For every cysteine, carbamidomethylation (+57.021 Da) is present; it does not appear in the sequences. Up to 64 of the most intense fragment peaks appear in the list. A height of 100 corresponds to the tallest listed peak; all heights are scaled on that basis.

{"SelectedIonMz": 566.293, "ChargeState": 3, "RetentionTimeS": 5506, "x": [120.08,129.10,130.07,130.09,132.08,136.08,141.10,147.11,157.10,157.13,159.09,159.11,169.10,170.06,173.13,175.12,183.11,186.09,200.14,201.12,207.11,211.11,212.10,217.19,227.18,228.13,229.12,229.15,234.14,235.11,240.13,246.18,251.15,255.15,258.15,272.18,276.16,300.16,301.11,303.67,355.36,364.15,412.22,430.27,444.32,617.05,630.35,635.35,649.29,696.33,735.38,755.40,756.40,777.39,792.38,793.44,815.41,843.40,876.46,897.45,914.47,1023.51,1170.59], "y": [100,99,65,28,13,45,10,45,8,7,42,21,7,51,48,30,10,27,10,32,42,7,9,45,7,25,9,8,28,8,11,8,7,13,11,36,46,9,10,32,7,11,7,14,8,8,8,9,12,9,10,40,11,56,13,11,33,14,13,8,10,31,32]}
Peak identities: y1 +K (147.11); y2 +S (234.14); y4 +PV (430.27); y7 +PNN (755.40); y13²⁺ (735.38); b2 +IN (228.13); b6 (696.33); b7 +F (843.40); y1-H2O (129.10); y1-NH3 (130.09); b2-NH3 (211.11); a2 (200.14); a7 (815.41); imm(F) (120.08)
Matches:
1) INADIFFVPNNPVSK with a sodium ion in place of a proton (+21.982 Da); the site is not settled	90%
Measured neutral mass: 1695.857 Da

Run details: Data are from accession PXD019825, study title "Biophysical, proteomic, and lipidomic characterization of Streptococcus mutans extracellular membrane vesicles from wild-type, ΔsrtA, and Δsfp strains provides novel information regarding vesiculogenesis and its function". Sampled organism(s): Streptococcus mutans serotype C. The peptides result from digestion with trypsin. The experiment used Q Exactive HF as its mass spectrometer.